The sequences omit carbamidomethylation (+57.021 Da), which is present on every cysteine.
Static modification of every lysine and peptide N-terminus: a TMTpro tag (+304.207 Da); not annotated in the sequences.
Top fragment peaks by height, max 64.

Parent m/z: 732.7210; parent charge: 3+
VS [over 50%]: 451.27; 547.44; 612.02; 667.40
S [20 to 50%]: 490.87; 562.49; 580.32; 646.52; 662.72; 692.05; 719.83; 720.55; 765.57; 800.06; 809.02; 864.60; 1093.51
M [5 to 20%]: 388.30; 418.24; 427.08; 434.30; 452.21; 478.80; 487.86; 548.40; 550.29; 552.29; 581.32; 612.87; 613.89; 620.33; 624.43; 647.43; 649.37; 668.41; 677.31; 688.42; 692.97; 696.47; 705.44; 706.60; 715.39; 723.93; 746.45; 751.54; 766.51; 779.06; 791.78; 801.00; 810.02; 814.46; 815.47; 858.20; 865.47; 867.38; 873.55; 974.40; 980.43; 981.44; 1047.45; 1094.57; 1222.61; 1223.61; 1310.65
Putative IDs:
- GYVQDLLECFSEK: firm
Molecular formula: C86[13C]14H156N18[15N]4O30S
Monoisotopic mass: 2195.1430 Da
Error: -0.8 ppm
Intensity explained: 65%
Cleavages seen: 9 of 12
Fragment annotation: y1+ 451.27, b8++ 612.02, b7++ 547.44, y3+ 667.40, b11++ 809.02, b10++ 765.57, b12-H2O++ 864.60, y2+ 580.32, b9++ 692.05, b6++ 490.87, b11-H2O++ 800.06, b7+ 1093.51, y1+ isotope 452.21, b8+ 1222.61, y3+ isotope 668.41, y5++ 487.86, b6+ 980.43, y4+ 814.46, y3-H2O+ 649.37, b8+ isotope 1223.61, b7+ isotope 1094.57, y5+ 974.40, b3+ 624.43, y2+ isotope 581.32, b6+ isotope 981.44, b12++ 873.55, y4+ isotope 815.47, y6++ 552.29, b5+ 867.38

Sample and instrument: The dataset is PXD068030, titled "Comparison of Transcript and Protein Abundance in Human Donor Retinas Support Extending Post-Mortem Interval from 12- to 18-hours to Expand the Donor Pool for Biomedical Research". Taxon: Homo sapiens. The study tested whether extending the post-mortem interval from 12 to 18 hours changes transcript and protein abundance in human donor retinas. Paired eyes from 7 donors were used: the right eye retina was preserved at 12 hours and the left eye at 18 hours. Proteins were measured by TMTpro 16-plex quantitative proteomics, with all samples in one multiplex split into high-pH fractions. The digestion used trypsin. Spectra from Orbitrap Eclipse, fragmentation method CID. Fragment tolerance: 0.5 m/z.